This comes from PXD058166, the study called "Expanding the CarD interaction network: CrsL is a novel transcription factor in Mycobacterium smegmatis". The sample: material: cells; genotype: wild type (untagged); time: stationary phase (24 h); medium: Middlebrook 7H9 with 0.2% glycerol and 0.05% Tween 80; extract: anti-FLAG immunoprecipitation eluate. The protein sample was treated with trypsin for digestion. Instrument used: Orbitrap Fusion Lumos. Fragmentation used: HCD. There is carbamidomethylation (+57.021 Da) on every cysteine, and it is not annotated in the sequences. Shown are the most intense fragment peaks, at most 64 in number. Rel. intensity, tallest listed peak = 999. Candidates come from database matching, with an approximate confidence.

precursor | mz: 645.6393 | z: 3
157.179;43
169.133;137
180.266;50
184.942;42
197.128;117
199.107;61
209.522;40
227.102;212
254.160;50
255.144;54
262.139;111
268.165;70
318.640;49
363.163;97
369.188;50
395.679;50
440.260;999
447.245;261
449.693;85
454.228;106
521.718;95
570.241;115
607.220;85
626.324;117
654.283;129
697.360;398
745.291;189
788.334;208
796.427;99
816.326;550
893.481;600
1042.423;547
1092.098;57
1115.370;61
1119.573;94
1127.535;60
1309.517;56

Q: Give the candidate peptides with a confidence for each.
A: RPDESCAPEPVAADPAPR
Confidence: 99%
Alternatives: n/a

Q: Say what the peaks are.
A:
169.133 → int. PV-CO
197.128 → int. PV
199.107 → int. PE-CO
227.102 → int. PE
254.160 → b2
255.144 → y2-NH3
268.165 → int. PVA
369.188 → b3
440.260 → y4
447.245 → y9++
454.228 → int. PVAAD
521.718 → b9++
570.241 → b10++
626.324 → y6
697.360 → y7
745.291 → b6
788.334 → b15-NH3++
796.427 → y8
816.326 → b7
893.481 → y9
1042.423 → b9
1119.573 → y11

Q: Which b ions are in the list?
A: b2, b3, b6, b7, b9 and b10.